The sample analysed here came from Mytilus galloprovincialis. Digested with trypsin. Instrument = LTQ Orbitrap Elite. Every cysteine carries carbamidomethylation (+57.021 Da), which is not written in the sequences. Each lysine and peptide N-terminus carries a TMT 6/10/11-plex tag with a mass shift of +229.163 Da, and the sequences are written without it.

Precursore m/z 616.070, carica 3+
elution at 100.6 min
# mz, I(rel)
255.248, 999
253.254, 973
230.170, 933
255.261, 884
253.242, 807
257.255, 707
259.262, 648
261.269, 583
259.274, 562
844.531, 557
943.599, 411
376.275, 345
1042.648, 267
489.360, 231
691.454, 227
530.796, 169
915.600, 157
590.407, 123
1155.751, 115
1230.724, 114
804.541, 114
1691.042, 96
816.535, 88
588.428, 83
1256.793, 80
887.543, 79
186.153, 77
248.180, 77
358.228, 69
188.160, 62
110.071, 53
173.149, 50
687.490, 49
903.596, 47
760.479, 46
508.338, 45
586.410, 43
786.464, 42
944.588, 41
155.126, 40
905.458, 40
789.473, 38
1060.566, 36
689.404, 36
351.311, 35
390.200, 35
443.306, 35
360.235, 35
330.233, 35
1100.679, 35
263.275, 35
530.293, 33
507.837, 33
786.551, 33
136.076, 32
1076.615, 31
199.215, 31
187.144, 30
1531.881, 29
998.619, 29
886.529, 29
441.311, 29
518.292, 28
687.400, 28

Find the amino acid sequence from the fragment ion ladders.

Precursor m/z = 616.070, charge = 3+, neutral mass = 1845.188 Da.

y ladder as read from the C-terminus, with water plus a proton (19.018) as the base:
y1 376.275: +357.257 = K(+229.16)
y2 489.360: +113.085 = L/I
y3 590.407: +101.047 = T
y4 691.454: +101.047 = T
y5 804.541: +113.087 = L/I
y6 903.596: +99.055 = V
Mass difference, last y ion to MH+: 942.60 = a gap that this step does not resolve

b series, N-terminal residue first, counted from a proton (1.007):
b1 358.228: +357.221 = Q with the terminal +229.16
b3 844.531: +486.303 = a gap that may be E + K(+229.16) (this step gives no order)
b4 943.599: +99.068 = V
b6 1155.751: +212.152 = a gap that may be L/I + V (this step gives no order)
b7 1256.793: +101.042 = T
From the last b ion to the whole peptide (MH+ - H2O): 571.39 = a gap that this step does not resolve

So far the sequence reads Q[gap 486.303]VVLTTLK, with masses in place of the unread parts. I and L are not distinguished.

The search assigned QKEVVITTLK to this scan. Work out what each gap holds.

Gap 486.303 -> K(tmt)E (486.300)
The peptide's calculated mass is 1845.191 Da.

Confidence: 99%
Peaks accounted for:
intact tag	230.170
b3	844.531
b4	943.599
y1	376.275
y2	489.360
y4	691.454
a4	915.600
y3	590.407
b6	1155.751
y5	804.541
a3	816.535
b7	1256.793
b1	358.228
a2	687.490
y6	903.596
y6-H2O++	443.306
a1	330.233